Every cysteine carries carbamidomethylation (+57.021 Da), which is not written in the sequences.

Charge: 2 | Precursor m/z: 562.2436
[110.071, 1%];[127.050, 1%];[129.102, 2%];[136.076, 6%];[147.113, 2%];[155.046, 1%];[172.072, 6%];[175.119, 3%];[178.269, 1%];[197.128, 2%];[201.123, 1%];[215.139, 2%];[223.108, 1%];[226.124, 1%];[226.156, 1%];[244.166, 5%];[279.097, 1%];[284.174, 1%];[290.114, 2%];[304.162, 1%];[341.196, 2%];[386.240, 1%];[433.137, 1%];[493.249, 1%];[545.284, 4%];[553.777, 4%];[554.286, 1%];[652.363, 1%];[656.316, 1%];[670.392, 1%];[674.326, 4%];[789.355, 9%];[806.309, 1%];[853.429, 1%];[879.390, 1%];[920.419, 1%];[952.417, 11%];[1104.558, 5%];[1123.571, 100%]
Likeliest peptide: GNYDEGFGHK
Chance of being right: 99%
Chemical formula: C49H66N14O17
Mass error: -0.3 ppm
Bond coverage: 7 of 9
Assigned peaks:
ion	m/z
y1	147.113
y2	284.174
y3	341.196
y5	545.284
y6	674.326
y7	789.355
y8	952.417
b2	172.072
y1-H2O	129.102
y6-H2O	656.316
b2-NH3	155.046
b4-NH3	433.137
imm(H)	110.071
imm(Y)	136.076

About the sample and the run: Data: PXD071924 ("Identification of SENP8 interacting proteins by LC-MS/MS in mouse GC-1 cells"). Sample from Mus musculus. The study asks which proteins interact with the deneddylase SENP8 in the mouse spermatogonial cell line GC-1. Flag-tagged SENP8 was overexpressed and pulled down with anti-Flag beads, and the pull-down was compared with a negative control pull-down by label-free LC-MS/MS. Sample details: strain: GC-1 spermatogonial cell line; material: cell lysate; extract: anti-Flag immunoprecipitation, in-gel digest. Digestion protease: trypsin. Measurements were performed with Orbitrap Fusion Lumos as the instrument. Processing: isotope clusters collapsed and converted to charge 1; other peaks left as measured.